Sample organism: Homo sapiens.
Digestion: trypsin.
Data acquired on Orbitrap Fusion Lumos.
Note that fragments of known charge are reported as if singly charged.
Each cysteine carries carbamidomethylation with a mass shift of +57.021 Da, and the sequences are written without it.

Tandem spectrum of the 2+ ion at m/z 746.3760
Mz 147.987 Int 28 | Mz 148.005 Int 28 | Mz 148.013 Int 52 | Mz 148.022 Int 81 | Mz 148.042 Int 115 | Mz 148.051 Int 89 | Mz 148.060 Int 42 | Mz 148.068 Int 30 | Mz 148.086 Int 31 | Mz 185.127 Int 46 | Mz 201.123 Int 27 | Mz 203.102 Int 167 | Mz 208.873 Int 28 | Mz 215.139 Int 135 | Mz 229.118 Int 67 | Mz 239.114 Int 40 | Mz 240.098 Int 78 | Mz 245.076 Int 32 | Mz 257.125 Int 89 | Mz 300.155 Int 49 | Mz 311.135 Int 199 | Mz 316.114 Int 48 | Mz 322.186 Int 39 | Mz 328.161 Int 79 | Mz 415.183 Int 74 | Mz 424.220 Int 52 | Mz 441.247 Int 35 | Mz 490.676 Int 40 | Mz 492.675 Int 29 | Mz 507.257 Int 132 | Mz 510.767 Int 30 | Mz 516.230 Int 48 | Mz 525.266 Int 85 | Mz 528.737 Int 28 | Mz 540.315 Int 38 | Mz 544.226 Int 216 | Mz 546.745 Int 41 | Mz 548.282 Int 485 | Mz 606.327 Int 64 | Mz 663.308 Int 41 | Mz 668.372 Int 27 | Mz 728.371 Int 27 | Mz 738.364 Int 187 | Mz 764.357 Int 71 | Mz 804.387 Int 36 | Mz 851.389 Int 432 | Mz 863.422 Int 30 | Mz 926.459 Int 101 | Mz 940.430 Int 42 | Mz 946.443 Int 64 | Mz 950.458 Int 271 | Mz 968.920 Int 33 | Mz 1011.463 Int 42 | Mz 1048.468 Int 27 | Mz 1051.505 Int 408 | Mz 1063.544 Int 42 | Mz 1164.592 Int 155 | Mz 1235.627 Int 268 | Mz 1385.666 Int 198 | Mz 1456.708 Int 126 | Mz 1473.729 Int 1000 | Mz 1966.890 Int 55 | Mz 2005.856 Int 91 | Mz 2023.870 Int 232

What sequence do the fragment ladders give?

Precursor m/z 746.3760, charge 2+, neutral mass 1490.737 Da.

Series: y; read from: C-terminus; start: water plus a proton (19.018):
y1 185.127: +166.109 = R(+10.01)
y2 322.186: +137.059 = H
y4 548.282: +226.096 = tentatively E + P, order unknown
y5 663.308: +115.026 = D
y6 764.357: +101.049 = T
y7 851.389: +87.032 = S
y8 950.458: +99.069 = V
y9 1051.505: +101.047 = T
y10 1164.592: +113.087 = L/I
y11 1235.627: +71.035 = A
Intact peptide (MH+) less the final y ion: 256.12 = a gap consistent with Q + Q

b-ion series, N-terminus onward, starting at 1.007 (a proton):
b2 257.125: +256.118 = a gap consistent with Q + Q
b3 328.161: +71.036 = A
b4 441.247: +113.086 = L/I

Result: [256.118 Da]ALTVSTD[226.096 Da]HR(+10.01), incomplete where a mass is shown. L = Leu or Ile.

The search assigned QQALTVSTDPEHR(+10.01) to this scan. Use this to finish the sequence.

256.118 = QQ (calculated 256.117)
226.096 = PE (calculated 226.095)
Total: 1490.735 Da calculated, 1490.737 Da from the precursor.

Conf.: almost certain
Peak identities: 185.13 = y1, 322.19 = y2, 548.28 = y4, 663.31 = y5, 764.36 = y6, 851.39 = y7, 950.46 = y8, 1051.51 = y9, 1164.59 = y10, 1235.63 = y11, 257.13 = b2, 328.16 = b3, 441.25 = b4, 239.11 = b2-H2O, 240.10 = b2-NH3, 311.14 = b3-NH3, 424.22 = b4-NH3, 525.27 = b5-NH3, 926.46 = b9-H2O, 201.12 = TV internal, 215.14 = LT internal